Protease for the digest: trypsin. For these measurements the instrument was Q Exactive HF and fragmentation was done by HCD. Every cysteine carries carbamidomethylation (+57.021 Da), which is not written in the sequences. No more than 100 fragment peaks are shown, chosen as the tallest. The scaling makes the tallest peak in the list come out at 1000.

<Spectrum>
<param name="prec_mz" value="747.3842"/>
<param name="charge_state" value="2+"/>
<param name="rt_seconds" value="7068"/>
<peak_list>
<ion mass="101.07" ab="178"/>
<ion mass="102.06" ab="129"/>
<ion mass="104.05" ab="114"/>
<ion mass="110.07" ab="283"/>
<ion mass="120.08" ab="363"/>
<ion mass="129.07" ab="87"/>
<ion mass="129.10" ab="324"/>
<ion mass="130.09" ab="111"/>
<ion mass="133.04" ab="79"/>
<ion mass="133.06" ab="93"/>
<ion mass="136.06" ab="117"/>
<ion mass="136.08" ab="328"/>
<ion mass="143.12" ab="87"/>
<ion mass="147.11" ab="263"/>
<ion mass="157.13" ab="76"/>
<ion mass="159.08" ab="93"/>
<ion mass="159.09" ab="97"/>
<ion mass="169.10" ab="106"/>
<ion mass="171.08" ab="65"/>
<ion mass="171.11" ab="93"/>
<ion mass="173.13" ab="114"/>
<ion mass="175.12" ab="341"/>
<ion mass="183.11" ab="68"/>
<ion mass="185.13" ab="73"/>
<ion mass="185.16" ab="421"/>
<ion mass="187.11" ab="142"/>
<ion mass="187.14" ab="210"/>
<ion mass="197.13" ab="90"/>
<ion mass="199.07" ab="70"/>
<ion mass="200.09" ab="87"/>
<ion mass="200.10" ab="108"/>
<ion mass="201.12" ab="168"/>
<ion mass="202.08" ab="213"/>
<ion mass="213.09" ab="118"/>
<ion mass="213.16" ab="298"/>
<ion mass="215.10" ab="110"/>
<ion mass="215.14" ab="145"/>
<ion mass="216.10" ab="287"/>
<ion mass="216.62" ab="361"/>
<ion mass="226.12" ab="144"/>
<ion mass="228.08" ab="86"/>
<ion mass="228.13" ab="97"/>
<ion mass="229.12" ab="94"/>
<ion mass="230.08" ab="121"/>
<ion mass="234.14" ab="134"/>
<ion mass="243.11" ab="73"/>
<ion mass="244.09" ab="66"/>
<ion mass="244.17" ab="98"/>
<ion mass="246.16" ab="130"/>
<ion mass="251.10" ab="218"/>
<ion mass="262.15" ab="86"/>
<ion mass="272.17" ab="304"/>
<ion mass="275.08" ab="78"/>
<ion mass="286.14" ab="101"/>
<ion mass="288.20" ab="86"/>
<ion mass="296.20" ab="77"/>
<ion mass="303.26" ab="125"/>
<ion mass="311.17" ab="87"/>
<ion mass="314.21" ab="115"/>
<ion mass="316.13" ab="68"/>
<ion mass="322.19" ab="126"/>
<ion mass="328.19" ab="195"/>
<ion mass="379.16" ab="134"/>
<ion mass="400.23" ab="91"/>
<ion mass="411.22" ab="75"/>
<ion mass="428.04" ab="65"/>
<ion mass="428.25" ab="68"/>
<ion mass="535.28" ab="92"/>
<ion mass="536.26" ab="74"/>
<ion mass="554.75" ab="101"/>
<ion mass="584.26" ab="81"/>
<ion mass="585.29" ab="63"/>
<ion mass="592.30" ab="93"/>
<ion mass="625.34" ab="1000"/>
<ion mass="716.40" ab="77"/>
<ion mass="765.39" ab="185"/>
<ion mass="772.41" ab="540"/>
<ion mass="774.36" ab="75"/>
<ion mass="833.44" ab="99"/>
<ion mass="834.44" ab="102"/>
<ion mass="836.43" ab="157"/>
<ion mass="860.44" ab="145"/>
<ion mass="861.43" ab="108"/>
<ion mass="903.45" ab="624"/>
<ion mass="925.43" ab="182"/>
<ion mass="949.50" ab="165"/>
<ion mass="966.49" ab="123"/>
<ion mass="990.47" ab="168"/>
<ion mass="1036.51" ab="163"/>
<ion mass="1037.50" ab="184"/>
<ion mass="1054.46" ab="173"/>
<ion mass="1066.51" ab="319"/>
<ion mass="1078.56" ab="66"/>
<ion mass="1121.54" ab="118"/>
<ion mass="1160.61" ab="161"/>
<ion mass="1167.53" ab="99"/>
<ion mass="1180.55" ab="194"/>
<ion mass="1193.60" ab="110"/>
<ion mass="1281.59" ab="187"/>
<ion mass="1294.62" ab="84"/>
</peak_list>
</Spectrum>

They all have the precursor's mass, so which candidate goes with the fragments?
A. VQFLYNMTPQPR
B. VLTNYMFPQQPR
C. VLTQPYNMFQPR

The answer is B. Counting the matched b and y ions gives 5 for A, 13 for B and 7 for C.

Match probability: 0.99
Peak annotations: y5 at 625.34 | y7 at 903.45 | y6 at 772.41 | a2 at 185.16 | imm. F at 120.08 | y1 at 175.12 | imm. Y at 136.08 | y8 at 1066.51 | y2 at 272.17 | b2 at 213.16 | y9 at 1180.55 | y10 at 1281.59 | imm. Q at 101.07 | int(TNY) at 379.16 | b8 at 966.49 | b3 at 314.21 | imm. M at 104.05 | y3 at 400.23 | b3-18 at 296.20 | b4-17 at 411.22 | b4 at 428.25